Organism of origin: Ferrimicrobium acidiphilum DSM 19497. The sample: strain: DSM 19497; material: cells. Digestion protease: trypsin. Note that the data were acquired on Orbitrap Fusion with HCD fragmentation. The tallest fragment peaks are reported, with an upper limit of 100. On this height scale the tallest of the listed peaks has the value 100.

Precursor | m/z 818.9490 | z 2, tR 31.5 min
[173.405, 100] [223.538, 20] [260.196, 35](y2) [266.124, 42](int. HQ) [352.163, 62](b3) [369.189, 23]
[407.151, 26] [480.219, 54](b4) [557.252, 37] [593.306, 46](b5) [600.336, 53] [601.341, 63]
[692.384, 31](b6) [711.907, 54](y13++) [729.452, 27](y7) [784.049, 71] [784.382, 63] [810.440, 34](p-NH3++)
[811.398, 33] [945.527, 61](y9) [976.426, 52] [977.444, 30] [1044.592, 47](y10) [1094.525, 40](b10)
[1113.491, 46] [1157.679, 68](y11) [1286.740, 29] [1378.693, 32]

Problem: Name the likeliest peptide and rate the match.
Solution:
1. VDHQLVSEADIAVLK (confidence 0.99)

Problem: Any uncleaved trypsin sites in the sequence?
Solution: Count: 0.

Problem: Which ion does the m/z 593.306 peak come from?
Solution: mz=593.306; ion=b5; description=the first 5 residues (VDHQL), charge 1+